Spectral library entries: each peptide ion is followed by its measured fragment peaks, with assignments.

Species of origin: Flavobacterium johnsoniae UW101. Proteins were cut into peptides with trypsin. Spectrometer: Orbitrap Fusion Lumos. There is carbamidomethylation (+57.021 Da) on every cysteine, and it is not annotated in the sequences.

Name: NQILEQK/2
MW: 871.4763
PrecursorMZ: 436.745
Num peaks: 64
98.023 6
101.070 15 Imm-Q
110.071 8
115.050 15
129.102 53 y1-H2O+
130.086 19 y1-NH3+
132.076 77
133.529 5
147.112 33 y1+
159.112 20
162.290 6
175.119 7
181.060 10
184.071 11
187.108 7
195.215 5
198.086 8
199.180 18 IL-CO internal
199.378 6
209.055 28
215.138 7 LE-CO internal
221.102 8
226.082 52 b2-NH3+
227.175 7 IL internal
235.425 6
237.174 5
239.149 9
240.098 8 EQ-H2O internal
240.134 16
243.108 56 b2+
243.134 20 LE internal
256.774 5
257.160 34 y2-H2O+
258.108 12 EQ internal
258.144 56 y2-NH3+
265.385 7
265.401 5
275.171 43 y2+
277.118 19
280.129 23
293.161 8
294.144 24
309.191 15
321.156 16
322.139 14
337.186 11
348.190 9
356.192 10 b3+
369.177 21
370.717 14 y6-H2O++
371.191 12 LEQ internal
386.203 61 y3-H2O+
404.213 28 y3+
412.790 6
450.144 7
474.054 7
500.273 12 y4-NH3+
517.297 100 y4+
535.303 6
630.380 52 y5+
686.454 7
741.415 12 y6-NH3+
743.430 10
768.427 8
Estimated confidence: very strong

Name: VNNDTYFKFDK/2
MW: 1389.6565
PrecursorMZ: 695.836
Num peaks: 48
121.663 14
127.086 14
129.098 12
129.102 100 y1-H2O+
130.086 34 y1-NH3+
136.076 47 Imm-Y
147.113 55 y1+
152.255 14
164.553 14
165.259 16
169.097 36
185.127 18
186.124 18 a2+
197.093 30 b2-NH3+
198.151 17
214.119 73 b2+
219.290 17
229.093 30 NN internal
230.077 22 ND internal
235.693 18
239.259 16
244.192 18
262.140 52 y2+
276.171 45 FK internal
279.470 17
299.754 18
315.076 20
344.121 22 NND internal
365.666 19
409.208 63 y3+
495.398 20
537.305 59 y4+
542.607 22
589.286 23 y9++
637.788 29 y10-NH3++
646.302 40 y10++
684.371 63 y5+
687.345 27
847.435 69 y6+
948.483 73 y7+
968.502 22
1063.511 62 y8+
1160.539 26
1177.552 98 y9+
1275.565 27
1291.605 22 y10+
1292.602 24 y10+ 13C
1302.563 29
Estimated confidence: very strong

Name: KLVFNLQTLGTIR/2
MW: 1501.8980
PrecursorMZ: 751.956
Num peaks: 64
129.102 48
175.119 17 y1+
183.149 13
187.144 8
195.077 13
195.441 5
197.165 10
213.160 6 LV internal
214.192 6 a2+
215.139 5
224.176 8 b2-H2O+
230.114 25 QT internal
231.149 7
242.187 6 b2+
260.196 6
262.118 5 FN internal
313.260 7 a3+
323.245 15 b3-H2O+
324.228 8 b3-NH3+
341.255 19 b3+
349.145 6
355.199 5
361.186 6 VFN internal
389.253 5 y3+
446.273 14 y4+
460.329 8 a4+
488.323 9 b4+
512.335 5
559.358 11 y5+
585.341 7 b5-NH3+
618.173 5
642.394 19 y6-H2O+
645.357 10
660.405 25 y6+
687.459 5
743.448 10 p-NH3++
772.437 7
788.382 8
788.464 40 y7+
794.467 7
823.393 5
828.459 26
899.494 22
901.547 39 y8+
931.187 6
952.448 5
956.532 7
957.532 9
998.561 6 y9-NH3+
1015.589 65 y9+
1015.782 6
1062.560 12
1087.577 5
1130.958 5
1145.639 7 y10-NH3+
1162.658 100 y10+
1177.586 20
1201.591 10
1202.600 11
1261.727 66 y11+
1272.645 11
1273.639 23
1291.676 7
1374.811 26 y12+
Estimated confidence: very strong